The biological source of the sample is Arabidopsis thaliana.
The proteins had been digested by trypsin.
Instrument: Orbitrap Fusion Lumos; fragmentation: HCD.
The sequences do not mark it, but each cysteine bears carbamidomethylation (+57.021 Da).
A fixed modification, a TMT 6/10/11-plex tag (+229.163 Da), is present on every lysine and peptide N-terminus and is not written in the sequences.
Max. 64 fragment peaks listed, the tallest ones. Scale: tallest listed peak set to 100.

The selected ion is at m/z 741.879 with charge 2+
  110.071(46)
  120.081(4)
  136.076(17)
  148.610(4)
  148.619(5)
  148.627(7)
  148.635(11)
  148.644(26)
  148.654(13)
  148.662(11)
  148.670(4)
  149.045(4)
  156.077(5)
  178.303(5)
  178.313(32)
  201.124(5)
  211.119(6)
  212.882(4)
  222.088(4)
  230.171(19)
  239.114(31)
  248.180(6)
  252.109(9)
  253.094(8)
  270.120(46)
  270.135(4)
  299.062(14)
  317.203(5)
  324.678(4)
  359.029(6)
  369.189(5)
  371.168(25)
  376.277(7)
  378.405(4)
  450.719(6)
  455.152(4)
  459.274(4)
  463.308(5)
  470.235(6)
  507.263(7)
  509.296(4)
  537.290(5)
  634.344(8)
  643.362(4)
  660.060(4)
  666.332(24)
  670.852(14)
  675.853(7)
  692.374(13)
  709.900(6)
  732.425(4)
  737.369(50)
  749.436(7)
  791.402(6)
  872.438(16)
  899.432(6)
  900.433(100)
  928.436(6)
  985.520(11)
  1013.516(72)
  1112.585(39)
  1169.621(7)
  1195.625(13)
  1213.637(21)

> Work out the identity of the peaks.
y2+ +HN 270.120
y3+ +T 371.168
y4+ +V 470.235
b1+ +S 317.203
b3+ +GY 537.290
b4+ +E 666.332
b5+ +A 737.369
b6+ +Y 900.433
b7+ +L 1013.516
b8+ +V 1112.585
b9+ +T 1213.637
b10++ +H 675.853
y2-H2O+ 252.109
y2-NH3+ 253.094
b9-H2O+ 1195.625
a3+ 509.296
a6+ 872.438
a7+ 985.520
internal-VT 201.124
internal-TH-CO 211.119
internal-TH 239.114
imm H 110.071
imm Y 136.076
cleaved tag 230.171

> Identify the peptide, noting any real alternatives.
1. SGYEAYLVTHN [confident, 99%]